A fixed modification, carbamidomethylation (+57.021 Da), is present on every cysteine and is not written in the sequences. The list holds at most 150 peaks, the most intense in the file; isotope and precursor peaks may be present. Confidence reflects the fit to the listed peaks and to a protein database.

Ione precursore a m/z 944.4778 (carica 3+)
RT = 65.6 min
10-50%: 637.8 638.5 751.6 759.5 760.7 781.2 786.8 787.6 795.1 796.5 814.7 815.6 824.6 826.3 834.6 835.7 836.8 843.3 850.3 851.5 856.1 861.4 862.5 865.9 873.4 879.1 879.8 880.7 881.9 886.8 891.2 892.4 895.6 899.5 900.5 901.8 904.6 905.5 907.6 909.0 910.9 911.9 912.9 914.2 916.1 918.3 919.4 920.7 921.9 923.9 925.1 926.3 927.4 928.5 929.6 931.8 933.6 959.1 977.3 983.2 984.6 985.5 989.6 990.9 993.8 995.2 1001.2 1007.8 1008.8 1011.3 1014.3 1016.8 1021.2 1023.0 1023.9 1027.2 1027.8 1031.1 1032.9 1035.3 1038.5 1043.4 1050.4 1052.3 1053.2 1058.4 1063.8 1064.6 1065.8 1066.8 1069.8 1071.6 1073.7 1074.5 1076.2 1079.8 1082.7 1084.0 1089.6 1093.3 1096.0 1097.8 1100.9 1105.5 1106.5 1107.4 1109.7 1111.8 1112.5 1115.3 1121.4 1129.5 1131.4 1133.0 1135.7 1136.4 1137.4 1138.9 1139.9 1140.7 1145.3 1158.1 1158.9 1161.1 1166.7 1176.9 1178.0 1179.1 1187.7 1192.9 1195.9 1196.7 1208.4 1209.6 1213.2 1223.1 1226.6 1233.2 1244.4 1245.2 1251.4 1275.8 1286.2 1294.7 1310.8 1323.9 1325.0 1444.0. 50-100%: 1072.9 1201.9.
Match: SDQVSGIIESIEGKIHSLEGDVYSIR (high)
Monoisotopic mass: 2830.4349 Da; Explained intensity: 11%; Cleavages seen: 6 of 25
Identified fragments: 1275.8 y11, 1158.1 y21²⁺, 1201.9 y22²⁺, 1251.4 y23²⁺, 929.6 b9, 1444.0 b14, 1111.8 b11-H2O, 1016.8 y18²⁺ or b10, 1138.9 y10 or b22-H2O²⁺

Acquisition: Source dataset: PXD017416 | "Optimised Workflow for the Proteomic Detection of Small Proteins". Taxonomy: Bacillus subtilis subsp. subtilis str. 168. Protein cleavage by trypsin. The data were collected using CID fragmentation. Expect fragment mass errors of up to 0.5 m/z.